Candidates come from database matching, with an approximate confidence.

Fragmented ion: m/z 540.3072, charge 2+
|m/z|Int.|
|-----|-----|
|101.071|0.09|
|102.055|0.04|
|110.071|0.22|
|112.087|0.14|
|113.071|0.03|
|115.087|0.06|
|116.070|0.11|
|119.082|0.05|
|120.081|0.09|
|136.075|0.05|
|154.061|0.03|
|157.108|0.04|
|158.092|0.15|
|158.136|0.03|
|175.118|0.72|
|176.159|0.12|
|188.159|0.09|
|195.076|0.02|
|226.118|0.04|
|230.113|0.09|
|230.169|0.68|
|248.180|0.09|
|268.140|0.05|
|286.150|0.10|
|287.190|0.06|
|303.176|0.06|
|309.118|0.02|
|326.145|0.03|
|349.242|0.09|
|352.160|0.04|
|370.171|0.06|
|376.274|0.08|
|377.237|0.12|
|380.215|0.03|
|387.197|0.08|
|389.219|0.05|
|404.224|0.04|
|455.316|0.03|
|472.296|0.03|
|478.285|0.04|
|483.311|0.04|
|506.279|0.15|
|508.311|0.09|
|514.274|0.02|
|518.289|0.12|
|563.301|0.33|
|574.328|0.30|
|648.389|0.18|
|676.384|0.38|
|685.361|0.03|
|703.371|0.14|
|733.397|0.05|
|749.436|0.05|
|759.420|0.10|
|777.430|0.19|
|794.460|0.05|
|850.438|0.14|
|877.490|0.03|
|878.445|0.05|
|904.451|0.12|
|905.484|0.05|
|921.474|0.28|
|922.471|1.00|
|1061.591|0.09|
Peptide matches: {"(+229.16)-FEGLTQR": "confident, 99%"}
Formula: C45[13C]4H79N12[15N]O14
Cleavages seen: 6 of 6
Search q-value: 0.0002
Order not fixed by the main ion series: none
Explained peaks: 175.118 is y1; 230.169 is whole tag; 676.384 is b4; 563.301 is b3; 574.328 is y5; 777.430 is b5; 648.389 is a4; 506.279 is b2; 158.092 is y1-17; 112.087 is imm(R-17); 703.371 is y6; 377.237 is b1; 286.150 is y2-17; 759.420 is b5-18; 101.071 is imm(Q); 120.081 is imm(F); 349.242 is a1; 387.197 is y3-17; 303.176 is y2; 905.484 is b6; 749.436 is a5; 478.285 is a2; 157.108 is y1-18; 102.055 is imm(E); 404.224 is y3; 685.361 is y6-18; 877.490 is a6

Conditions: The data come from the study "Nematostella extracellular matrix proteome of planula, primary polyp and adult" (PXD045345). The sample was sourced from Nematostella vectensis. Sample details: material: decellularized mesoglea (extracellular matrix). Digestion of the proteins employed trypsin. Spectra were acquired on Q Exactive.